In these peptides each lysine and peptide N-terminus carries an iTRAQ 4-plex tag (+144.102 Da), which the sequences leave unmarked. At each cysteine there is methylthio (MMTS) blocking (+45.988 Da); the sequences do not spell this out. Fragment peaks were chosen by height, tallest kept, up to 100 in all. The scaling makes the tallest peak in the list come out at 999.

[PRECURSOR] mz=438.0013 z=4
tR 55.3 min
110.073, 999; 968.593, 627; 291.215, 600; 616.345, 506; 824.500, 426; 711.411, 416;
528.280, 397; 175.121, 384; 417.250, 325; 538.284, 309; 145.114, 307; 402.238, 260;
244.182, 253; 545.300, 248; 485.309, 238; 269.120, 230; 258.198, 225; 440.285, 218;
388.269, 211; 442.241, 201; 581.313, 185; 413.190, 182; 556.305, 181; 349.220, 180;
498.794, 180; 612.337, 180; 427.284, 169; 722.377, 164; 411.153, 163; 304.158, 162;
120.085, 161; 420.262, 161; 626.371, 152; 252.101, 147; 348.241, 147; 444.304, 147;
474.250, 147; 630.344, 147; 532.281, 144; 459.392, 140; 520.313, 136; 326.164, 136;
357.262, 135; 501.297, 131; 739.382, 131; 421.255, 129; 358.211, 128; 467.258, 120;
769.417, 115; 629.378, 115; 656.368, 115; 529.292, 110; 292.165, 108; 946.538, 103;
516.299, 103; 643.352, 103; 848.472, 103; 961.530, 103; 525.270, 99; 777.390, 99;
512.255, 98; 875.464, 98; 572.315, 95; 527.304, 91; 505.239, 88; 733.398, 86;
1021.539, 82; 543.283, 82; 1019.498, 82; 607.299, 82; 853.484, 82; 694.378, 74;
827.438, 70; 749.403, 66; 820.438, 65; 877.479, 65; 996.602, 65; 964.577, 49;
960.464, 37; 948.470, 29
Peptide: IVSGERPLHAQLER - 0.99
Modifications: only the fixed ones
Formula: C73[13C]3H129N24[15N]O22
Matched intensity: 31%
Backbone bonds with an ion: 9 of 13
Protein: 8-amino-7-oxononanoate synthase (DN052_11305, A0A2W1KET2)
Fragment annotation: 110.073 Imm-H; 616.345 y5; 528.280 y4-NH3; 175.121 y1; 417.250 y3; 402.238 b10³⁺; 545.300 y4; 258.198 b1; 498.794 b8²⁺; 612.337 b5-H2O; 304.158 y2; 444.304 b3; 357.262 b2; 848.472 y7-H2O; 527.304 y4-H2O; 996.602 b8

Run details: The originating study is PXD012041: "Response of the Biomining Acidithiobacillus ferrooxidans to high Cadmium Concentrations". The origin of the sample is Acidithiobacillus ferrooxidans ATCC 53993. Recorded for this sample: strain: ATCC 53993; material: cells; itraq mix: control (114), adapted to 100 mM CdSO4 (115), 60 min shock in 75 mM CdSO4 (116). Cleavage enzyme: trypsin. The instrument was TripleTOF 5600.